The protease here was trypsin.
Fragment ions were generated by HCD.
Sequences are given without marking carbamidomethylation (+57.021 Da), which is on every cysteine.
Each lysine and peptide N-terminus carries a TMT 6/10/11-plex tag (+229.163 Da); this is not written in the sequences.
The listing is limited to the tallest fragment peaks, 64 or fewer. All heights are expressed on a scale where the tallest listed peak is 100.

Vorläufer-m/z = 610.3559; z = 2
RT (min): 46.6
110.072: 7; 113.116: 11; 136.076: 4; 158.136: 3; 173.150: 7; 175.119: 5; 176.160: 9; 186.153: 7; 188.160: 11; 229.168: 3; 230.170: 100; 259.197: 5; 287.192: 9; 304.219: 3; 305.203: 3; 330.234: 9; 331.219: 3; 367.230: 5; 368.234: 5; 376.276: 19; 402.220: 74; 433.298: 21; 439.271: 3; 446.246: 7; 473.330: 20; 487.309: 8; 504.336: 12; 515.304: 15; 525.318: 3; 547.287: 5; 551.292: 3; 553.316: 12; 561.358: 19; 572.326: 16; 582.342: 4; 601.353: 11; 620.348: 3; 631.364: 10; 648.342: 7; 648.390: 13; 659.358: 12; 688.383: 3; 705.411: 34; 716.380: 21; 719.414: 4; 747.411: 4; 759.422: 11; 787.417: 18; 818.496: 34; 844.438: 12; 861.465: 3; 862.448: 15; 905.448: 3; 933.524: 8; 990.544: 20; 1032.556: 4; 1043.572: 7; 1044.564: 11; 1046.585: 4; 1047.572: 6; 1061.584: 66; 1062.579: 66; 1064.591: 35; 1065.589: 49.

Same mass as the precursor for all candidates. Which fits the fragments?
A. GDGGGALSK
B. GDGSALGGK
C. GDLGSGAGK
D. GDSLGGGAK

Answer: C, GDLGSGAGK.

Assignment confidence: secure, 99%
Interpreted peaks:
376.276,y1
433.298,y2
504.336,y3
561.358,y4
648.390,y5
705.411,y6
818.496,y7
933.524,y8
287.192,b1
402.220,b2
515.304,b3
572.326,b4
659.358,b5
716.380,b6
787.417,b7
844.438,b8
631.364,y5-17
688.383,y6-17
259.197,a1
487.309,a3
759.422,a7
601.353,precursor-18(2+)
230.170,whole tag